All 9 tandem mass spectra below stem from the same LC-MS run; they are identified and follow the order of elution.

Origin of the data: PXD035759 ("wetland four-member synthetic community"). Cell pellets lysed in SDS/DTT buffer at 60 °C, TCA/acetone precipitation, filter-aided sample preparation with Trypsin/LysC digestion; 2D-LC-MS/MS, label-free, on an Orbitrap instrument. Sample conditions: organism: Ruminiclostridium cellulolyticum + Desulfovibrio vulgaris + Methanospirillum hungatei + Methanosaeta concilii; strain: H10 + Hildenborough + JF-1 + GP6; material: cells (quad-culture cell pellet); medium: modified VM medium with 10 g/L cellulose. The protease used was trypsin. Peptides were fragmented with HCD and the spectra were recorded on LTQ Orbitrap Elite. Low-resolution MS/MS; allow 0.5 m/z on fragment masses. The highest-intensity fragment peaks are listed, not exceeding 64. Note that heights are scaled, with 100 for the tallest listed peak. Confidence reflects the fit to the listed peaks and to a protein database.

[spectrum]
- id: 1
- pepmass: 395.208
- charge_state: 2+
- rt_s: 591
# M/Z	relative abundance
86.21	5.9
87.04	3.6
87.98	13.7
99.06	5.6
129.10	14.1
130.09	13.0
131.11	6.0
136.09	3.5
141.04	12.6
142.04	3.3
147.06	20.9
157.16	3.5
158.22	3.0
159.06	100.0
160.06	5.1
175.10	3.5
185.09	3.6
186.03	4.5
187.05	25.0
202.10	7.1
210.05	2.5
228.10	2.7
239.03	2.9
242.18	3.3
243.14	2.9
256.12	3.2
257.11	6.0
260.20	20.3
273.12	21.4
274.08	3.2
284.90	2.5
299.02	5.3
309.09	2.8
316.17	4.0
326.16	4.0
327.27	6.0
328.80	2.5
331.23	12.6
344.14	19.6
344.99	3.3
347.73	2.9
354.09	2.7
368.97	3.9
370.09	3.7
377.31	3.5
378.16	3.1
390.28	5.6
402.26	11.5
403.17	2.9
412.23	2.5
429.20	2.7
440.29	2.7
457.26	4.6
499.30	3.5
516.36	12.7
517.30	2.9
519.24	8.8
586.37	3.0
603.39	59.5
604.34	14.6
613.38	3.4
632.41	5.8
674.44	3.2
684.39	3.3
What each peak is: 147.06 -> y_1 +K | 260.20 -> y_2 +L | 331.23 -> y_3 +A | 402.26 -> y_4 +A | 516.36 -> y_5 +N | 603.39 -> y_6 +S | 674.44 -> y_7 +A | 187.05 -> b_2 +DA | 129.10 -> y_1-H2O | 242.18 -> y_2-H2O | 499.30 -> y_5-NH3 | 256.12 -> b_3-H2O | 87.98 -> a_1 | 159.06 -> a_2 | 403.17 -> y_4 isotope | 517.30 -> y_5 isotope | 604.34 -> y_6 isotope
Rank 1: DASNAALK (99%)
Matched intensity: 58% | Source protein: TPR/glycosyl transferase domain-containing protein (Ccel_2930, B8I8C4) | Organism: Ruminiclostridium cellulolyticum | Observed mass: 788.401 Da | Order not fixed by the main ion series: none

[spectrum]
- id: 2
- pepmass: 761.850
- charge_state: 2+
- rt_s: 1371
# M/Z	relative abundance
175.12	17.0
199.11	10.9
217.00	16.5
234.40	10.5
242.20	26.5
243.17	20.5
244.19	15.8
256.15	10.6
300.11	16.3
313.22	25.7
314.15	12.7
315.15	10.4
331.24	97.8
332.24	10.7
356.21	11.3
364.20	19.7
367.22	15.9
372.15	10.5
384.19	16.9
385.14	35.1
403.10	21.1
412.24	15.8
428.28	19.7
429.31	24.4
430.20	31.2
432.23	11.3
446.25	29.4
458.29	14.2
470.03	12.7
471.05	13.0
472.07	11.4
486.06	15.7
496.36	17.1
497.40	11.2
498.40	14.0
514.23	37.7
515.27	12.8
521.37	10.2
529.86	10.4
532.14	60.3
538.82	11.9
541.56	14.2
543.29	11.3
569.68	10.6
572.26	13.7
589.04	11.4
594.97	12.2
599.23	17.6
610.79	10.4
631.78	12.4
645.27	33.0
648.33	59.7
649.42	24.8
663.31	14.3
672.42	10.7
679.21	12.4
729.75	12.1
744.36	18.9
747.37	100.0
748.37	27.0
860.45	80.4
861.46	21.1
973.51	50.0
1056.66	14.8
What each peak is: 331.24 -> y_3 +PSK | 446.25 -> y_4 +D | 648.33 -> y_6 +SD | 747.37 -> y_7 +V | 860.45 -> y_8 +I | 973.51 -> y_9 +L | 403.10 -> b_4 | 663.31 -> b_6 +M[Oxidation]L | 313.22 -> y_3-H2O | 428.28 -> y_4-H2O | 543.29 -> y_5-H2O | 256.15 -> b_3-H2O | 385.14 -> b_4-H2O | 532.14 -> b_5-H2O | 645.27 -> b_6-H2O | 649.42 -> y_6 isotope | 748.37 -> y_7 isotope | 861.46 -> y_8 isotope
Rank 1: EGSEM[Oxidation]LIVSDDPSK (98%)
Matched intensity: 51% | Source protein: inorganic diphosphatase (ppaC, Q72BJ9) | Organism: Nitratidesulfovibrio vulgaris | Observed mass: 1521.685 Da | Order not fixed by the main ion series: E1-E4, S9-D10, P12-K14

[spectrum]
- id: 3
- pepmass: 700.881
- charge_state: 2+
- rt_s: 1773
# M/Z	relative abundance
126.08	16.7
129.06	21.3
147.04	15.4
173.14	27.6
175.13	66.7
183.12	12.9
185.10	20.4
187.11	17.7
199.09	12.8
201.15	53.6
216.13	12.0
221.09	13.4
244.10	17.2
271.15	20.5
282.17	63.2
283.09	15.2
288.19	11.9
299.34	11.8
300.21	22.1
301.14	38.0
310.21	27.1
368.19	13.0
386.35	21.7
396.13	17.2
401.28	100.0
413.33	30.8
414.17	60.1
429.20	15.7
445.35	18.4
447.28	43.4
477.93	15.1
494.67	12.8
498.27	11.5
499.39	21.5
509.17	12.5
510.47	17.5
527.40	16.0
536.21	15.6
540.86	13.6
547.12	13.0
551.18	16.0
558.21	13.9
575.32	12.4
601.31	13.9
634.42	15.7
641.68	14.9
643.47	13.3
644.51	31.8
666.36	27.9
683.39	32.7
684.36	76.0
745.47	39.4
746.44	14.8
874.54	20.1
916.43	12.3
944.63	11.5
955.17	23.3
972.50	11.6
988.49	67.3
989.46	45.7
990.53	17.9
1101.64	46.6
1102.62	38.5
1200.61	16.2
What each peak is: 147.04 -> y_1 +K | 310.21 -> y_2 +Y | 447.28 -> y_3 +H | 575.32 -> y_4 +Q | 745.47 -> y_6 +GI | 874.54 -> y_7 +E | 988.49 -> y_8 +N | 1101.64 -> y_9 +L | 1200.61 -> y_10 +V | 644.51 -> y_11^2+ +S | 201.15 -> b_2 +IS | 300.21 -> b_3 +V | 413.33 -> b_4 +L | 527.40 -> b_5 +N | 129.06 -> y_1-H2O | 183.12 -> b_2-H2O | 282.17 -> b_3-H2O | 173.14 -> a_2 | 499.39 -> a_5 | 746.44 -> y_6 isotope | 989.46 -> y_8 isotope | 1102.62 -> y_9 isotope
Rank 1: ISVLNEGIQHYK (99%)
Matched intensity: 42% | Source protein: DivIVA family protein (Ccel_0600, B8I757) | Organism: Ruminiclostridium cellulolyticum | Observed mass: 1399.747 Da | Order not fixed by the main ion series: G7-I8

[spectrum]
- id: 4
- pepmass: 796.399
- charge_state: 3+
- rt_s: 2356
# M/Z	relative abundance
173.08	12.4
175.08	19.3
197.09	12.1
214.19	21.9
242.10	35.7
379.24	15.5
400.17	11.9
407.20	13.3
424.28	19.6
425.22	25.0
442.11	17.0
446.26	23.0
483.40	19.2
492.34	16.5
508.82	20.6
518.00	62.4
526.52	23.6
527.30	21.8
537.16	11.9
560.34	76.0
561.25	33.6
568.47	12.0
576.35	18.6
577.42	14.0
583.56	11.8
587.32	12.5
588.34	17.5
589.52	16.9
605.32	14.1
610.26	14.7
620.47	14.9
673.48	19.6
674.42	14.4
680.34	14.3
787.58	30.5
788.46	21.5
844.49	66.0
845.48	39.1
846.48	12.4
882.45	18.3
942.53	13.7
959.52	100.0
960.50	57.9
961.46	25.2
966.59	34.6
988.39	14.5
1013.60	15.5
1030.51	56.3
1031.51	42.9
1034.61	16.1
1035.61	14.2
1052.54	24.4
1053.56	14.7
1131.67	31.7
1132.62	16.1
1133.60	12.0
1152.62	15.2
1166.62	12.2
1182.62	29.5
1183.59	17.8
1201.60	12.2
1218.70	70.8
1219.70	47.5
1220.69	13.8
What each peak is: 175.08 -> y_1 +R | 446.26 -> y_4 +GTI | 560.34 -> y_5 +N | 673.48 -> y_6 +I | 787.58 -> y_7 +N | 844.49 -> y_8 +G | 959.52 -> y_9 +D | 1030.51 -> y_10 +A | 1131.67 -> y_11 +T | 1218.70 -> y_12 +S | 242.10 -> b_2 +QL | 605.32 -> b_5 +TVY | 882.45 -> b_7 +YN | 942.53 -> y_9-NH3 | 1201.60 -> y_12-NH3 | 424.28 -> b_4-H2O | 425.22 -> b_4-NH3 | 587.32 -> b_5-H2O | 588.34 -> b_5-NH3 | 1052.54 -> b_9-H2O | 1152.62 -> b_10-NH3 | 214.19 -> a_2 | 561.25 -> y_5 isotope | 845.48 -> y_8 isotope | 960.50 -> y_9 isotope | 1031.51 -> y_10 isotope | 1132.62 -> y_11 isotope | 1219.70 -> y_12 isotope
Rank 1: QLTVYYNTSVSTADGNINGTIR (99%)
Matched intensity: 60% | Source protein: cellulase (Ccel_2530, B8I693) | Organism: Ruminiclostridium cellulolyticum | Observed mass: 2386.175 Da | Order not fixed by the main ion series: Q1-L2, T3-Y5, Y6-N7, T8-V10, G19-I21

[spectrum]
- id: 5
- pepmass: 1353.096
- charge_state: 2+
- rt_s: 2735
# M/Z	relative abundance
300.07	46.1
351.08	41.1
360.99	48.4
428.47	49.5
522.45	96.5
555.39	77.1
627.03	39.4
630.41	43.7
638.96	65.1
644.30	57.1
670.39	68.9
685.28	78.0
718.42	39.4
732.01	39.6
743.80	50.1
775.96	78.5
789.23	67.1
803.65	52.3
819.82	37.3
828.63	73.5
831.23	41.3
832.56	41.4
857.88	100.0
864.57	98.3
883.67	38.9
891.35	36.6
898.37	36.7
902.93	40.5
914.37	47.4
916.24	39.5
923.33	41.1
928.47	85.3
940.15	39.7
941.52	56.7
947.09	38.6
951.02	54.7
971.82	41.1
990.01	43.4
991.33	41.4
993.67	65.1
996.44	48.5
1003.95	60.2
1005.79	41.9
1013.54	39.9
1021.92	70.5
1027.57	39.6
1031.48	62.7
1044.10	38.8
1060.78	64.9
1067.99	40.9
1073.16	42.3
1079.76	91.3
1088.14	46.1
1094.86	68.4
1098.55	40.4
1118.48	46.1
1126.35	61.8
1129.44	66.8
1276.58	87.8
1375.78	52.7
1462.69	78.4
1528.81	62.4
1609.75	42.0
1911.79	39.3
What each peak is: 522.45 -> y_5 | 685.28 -> y_6 +Y | 1129.44 -> y_11 | 1276.58 -> y_12 +F | 1375.78 -> y_13 +V | 1462.69 -> y_14 +S | 732.01 -> y_14^2+ | 1609.75 -> y_15 +F | 1073.16 -> y_20^2+ | 864.57 -> b_9 | 300.07 -> b_3-H2O | 644.30 -> b_7-H2O
Rank 1: ESTVSGTDSMTFSVFGQSTAYSSSNK (90%)
Matched intensity: 22% | Source protein: Ig-like, group 2 (Ccel_3406, B8I1Q9) | Organism: Ruminiclostridium cellulolyticum | Observed mass: 2704.177 Da | Order not fixed by the main ion series: E1-G6, T7-S9, M10-T11, G16-A20, S22-K26

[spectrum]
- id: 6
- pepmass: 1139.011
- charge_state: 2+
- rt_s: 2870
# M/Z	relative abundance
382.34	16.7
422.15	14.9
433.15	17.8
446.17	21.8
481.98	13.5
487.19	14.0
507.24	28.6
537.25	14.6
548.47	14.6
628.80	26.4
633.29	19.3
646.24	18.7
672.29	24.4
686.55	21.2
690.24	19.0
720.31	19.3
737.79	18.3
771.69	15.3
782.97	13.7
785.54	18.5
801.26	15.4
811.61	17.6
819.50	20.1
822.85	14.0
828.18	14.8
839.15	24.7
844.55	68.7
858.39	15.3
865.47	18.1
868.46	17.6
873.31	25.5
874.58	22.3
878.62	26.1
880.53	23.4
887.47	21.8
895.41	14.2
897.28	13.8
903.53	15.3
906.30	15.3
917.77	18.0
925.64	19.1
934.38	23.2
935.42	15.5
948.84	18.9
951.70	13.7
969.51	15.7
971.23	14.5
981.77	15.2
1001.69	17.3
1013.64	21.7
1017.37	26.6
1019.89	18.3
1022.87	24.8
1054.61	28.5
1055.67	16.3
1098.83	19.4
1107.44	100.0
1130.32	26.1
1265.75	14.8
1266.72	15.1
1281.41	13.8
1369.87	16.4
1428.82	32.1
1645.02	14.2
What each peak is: 507.24 -> y_4 | 1054.61 -> y_9 | 1428.82 -> y_12 +FNI | 487.19 -> b_5 | 865.47 -> y_7-NH3 | 1130.32 -> precursor-H2O^2+ | 1055.67 -> y_9 isotope
Rank 1: AGDNESM[Oxidation]KFNIGDDLFTQMK (90%)
Matched intensity: 12% | Source protein: Glucanase (Ccel_0732, B8I7V4) | Organism: Ruminiclostridium cellulolyticum | Observed mass: 2276.007 Da | Order not fixed by the main ion series: A1-E5, S6-K8, F9-I11, G12-F16, T17-K20

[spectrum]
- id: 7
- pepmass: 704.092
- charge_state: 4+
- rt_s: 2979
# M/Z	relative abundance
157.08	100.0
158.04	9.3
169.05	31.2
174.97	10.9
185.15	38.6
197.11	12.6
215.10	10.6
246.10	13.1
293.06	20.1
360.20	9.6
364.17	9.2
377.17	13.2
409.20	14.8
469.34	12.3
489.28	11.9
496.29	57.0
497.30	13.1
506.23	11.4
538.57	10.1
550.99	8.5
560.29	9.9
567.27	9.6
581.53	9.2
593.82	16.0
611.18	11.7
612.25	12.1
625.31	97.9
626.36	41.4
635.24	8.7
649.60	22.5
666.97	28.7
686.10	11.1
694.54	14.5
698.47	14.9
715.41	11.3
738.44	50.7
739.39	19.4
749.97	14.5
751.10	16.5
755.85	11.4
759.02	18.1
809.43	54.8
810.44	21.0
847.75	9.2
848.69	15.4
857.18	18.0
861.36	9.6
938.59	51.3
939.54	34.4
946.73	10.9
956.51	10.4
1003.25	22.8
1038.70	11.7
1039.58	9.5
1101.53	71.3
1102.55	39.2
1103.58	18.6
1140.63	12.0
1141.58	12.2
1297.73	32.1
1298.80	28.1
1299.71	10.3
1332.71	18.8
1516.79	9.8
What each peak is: 246.10 -> y_2 +AR | 409.20 -> y_3 +Y | 496.29 -> y_4 +S | 625.31 -> y_5 +E | 738.44 -> y_6 +I | 809.43 -> y_7 +A | 1101.53 -> y_9 +YE | 1297.73 -> y_11 +PV | 649.60 -> y_11^2+ | 185.15 -> b_2 +AI | 506.23 -> b_10^2+ | 1140.63 -> b_11 +E | 1516.79 -> b_14 +TM[Oxidation]Q | 759.02 -> b_14^2+ | 857.18 -> b_16^2+ +PV | 1003.25 -> b_18^2+ +YE | 1038.70 -> b_19^2+ +A | 749.97 -> b_14-H2O^2+ | 157.08 -> y_1-H2O or a_2 | 938.59 -> b_17^2+ or y_8 | 497.30 -> y_4 isotope | 626.36 -> y_5 isotope | 739.39 -> y_6 isotope | 810.44 -> y_7 isotope | 1102.55 -> y_9 isotope | 1298.80 -> y_11 isotope
Rank 1: AISATHIGPYETM[Oxidation]QPVYEAIESYAR (99%)
Matched intensity: 63% | Source protein: Transcription activator effector binding (Ccel_3263, B8I0Z6) | Organism: Ruminiclostridium cellulolyticum | Observed mass: 2812.339 Da | Order not fixed by the main ion series: A1-I2, S3-Y10, T12-Q14, P15-V16, Y17-E18, A24-R25

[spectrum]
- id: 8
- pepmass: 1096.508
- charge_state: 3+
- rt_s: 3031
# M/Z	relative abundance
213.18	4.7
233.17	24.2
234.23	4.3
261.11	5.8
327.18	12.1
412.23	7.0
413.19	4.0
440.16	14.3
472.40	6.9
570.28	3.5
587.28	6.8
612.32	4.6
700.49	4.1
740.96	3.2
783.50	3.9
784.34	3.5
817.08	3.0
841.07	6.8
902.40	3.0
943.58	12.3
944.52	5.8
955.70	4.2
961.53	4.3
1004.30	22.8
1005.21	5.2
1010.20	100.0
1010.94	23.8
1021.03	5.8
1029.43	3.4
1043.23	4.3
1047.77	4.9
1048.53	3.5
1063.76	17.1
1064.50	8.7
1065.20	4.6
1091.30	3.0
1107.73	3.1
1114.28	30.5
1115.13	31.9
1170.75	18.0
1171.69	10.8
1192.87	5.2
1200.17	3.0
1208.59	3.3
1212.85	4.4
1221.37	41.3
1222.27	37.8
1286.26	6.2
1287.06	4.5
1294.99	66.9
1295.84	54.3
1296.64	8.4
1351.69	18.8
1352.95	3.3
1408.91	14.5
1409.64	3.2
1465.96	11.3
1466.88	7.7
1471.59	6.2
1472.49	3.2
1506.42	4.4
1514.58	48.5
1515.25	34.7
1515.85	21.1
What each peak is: 612.32 -> y_5 | 943.58 -> y_8 +PAY | 472.40 -> y_8^2+ | 841.07 -> y_14^2+ | 955.70 -> y_16^2+ +ND | 1063.76 -> y_18^2+ +SE | 1114.28 -> y_19^2+ +T | 1170.75 -> y_20^2+ +L | 1294.99 -> y_22^2+ +FT | 1465.96 -> y_25^2+ +DNL | 1514.58 -> y_26^2+ +P | 1010.20 -> y_26^3+ | 261.11 -> b_2 +FL | 587.28 -> b_5 +PDN | 700.49 -> b_6 +L | 1010.94 -> y_17-H2O^2+ | 570.28 -> b_5-NH3 | 233.17 -> a_2 | 1221.37 -> y_21^2+ or b_21^2+ | 944.52 -> y_8 isotope
Rank 1: FLPDNLFTLTSENDSDRDTYPAYPENPR (90%)
Matched intensity: 51% | Source protein: Uncharacterized protein (Ccel_1397, B8I1F3) | Organism: Ruminiclostridium cellulolyticum | Observed mass: 3286.502 Da | Order not fixed by the main ion series: F1-L2, D4-N5, F7-T8, S11-E12, N13-D14, S15-Y20, P21-Y23, P24-R28

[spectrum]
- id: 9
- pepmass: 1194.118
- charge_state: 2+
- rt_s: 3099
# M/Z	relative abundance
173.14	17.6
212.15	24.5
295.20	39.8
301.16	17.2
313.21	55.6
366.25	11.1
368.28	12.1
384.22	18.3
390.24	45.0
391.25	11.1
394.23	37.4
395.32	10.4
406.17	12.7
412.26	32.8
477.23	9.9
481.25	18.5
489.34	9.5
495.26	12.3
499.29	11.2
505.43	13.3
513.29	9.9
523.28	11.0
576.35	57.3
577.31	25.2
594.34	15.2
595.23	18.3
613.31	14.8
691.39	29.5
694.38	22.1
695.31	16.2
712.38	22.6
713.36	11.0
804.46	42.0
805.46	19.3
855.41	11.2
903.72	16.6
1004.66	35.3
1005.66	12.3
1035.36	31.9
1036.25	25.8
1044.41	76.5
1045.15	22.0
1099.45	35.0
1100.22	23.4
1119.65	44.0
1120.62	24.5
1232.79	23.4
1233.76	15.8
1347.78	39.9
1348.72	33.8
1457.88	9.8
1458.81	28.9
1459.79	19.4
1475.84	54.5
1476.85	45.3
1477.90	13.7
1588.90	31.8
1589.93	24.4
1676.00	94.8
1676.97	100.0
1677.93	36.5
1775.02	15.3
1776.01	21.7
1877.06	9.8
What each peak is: 390.24 -> y_4 | 489.34 -> y_5 +V | 576.35 -> y_6 +S | 691.39 -> y_7 +D | 804.46 -> y_8 +L | 903.72 -> y_9 +V | 1004.66 -> y_10 +T | 1119.65 -> y_11 +D | 1232.79 -> y_12 +I | 1347.78 -> y_13 +D | 1475.84 -> y_14 +Q | 1588.90 -> y_15 +I | 1676.00 -> y_16 +S | 1775.02 -> y_17 +V | 1044.41 -> y_20^2+ +PNT | 173.14 -> b_2 +TA | 301.16 -> b_3 +Q | 613.31 -> b_6 +PNT | 712.38 -> b_7 +V | 1457.88 -> y_14-H2O | 1458.81 -> y_14-NH3 | 495.26 -> b_5-NH3 | 595.23 -> b_6-H2O | 694.38 -> b_7-H2O | 391.25 -> y_4 isotope | 577.31 -> y_6 isotope | 713.36 -> b_7 isotope | 805.46 -> y_8 isotope | 1005.66 -> y_10 isotope | 1120.62 -> y_11 isotope | 1233.76 -> y_12 isotope | 1348.72 -> y_13 isotope | 1459.79 -> y_14-NH3 isotope | 1476.85 -> y_14 isotope | 1589.93 -> y_15 isotope | 1676.97 -> y_16 isotope
Rank 1: TAQPNTVSIQDIDTVLDSVGSVK (99%)
Matched intensity: 65% | Source protein: YbbR family protein (Ccel_1202, B8I0I4) | Organism: Ruminiclostridium cellulolyticum | Observed mass: 2386.221 Da | Order not fixed by the main ion series: T1-A2, P4-T6, G20-K23